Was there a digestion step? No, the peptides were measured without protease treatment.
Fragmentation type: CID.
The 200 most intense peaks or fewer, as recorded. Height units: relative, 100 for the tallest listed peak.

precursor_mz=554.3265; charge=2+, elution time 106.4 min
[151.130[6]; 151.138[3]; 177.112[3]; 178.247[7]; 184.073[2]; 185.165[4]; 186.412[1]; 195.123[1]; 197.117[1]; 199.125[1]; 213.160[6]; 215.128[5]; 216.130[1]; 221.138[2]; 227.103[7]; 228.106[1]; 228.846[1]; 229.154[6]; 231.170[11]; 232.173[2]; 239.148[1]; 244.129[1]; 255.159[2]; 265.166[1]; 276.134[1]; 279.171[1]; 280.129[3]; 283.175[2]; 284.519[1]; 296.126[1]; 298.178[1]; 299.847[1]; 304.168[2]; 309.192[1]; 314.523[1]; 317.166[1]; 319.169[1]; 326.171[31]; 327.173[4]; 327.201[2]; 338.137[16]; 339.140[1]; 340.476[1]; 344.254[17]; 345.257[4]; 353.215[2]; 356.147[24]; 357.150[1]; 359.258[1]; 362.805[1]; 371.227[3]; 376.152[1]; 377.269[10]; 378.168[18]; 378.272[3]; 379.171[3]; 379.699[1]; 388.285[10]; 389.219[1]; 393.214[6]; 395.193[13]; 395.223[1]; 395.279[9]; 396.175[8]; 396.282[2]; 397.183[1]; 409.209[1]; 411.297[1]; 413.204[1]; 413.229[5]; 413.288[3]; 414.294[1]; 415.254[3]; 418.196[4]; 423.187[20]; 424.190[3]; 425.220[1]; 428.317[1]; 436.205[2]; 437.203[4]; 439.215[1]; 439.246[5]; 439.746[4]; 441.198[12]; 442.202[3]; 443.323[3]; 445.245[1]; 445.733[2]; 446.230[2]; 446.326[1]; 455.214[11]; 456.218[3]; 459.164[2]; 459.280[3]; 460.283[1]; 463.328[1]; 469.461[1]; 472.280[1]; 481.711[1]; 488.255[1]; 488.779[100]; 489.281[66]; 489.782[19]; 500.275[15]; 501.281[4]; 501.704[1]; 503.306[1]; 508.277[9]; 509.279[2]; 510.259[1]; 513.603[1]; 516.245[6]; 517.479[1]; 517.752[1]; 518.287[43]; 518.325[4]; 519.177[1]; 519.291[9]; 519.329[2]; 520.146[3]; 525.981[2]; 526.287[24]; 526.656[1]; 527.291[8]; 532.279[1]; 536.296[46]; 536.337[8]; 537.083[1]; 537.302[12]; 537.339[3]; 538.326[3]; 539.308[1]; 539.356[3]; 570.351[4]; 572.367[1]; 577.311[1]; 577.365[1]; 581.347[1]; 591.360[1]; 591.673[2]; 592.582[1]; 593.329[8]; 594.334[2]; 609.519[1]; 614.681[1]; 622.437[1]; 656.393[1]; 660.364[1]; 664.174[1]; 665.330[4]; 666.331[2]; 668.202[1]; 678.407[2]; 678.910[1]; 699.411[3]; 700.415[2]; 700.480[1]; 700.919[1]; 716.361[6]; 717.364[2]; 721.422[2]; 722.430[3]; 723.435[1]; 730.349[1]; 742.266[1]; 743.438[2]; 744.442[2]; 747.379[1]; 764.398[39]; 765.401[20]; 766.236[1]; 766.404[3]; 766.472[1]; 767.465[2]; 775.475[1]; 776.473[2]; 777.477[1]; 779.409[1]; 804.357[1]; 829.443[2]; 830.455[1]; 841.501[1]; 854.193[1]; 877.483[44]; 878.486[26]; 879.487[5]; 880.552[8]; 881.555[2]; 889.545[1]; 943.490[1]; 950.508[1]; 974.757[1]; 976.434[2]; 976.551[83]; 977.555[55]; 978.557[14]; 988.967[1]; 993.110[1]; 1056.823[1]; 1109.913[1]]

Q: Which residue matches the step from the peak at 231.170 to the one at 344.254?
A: It works out to 113.084, which fits leucine or isoleucine (L/I) (residue mass 113.084).

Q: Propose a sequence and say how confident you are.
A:
- FLFQEVLVI (high)

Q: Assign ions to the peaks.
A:
y2-H2O	213.160
y2	231.170
y2+i	232.173
y3	344.254
y3+i	345.257
int LFQ	389.219
y4	443.323
y5	572.367
b5	665.330
b5+i	666.331
b6-NH3	747.379
b6	764.398
b6+i	765.401
b6+2i	766.404
b7	877.483
b7+i	878.486
b7+2i	879.487
b8	976.551
b8+i	977.555
b8+2i	978.557

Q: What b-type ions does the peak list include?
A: b5, b6, b7 and b8.

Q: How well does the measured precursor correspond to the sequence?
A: Computed m/z 554.3261, giving +0.8 ppm error.

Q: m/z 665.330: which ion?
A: It is b5 at m/z 665.330: the first 5 residues (FLFQE), charge 1+.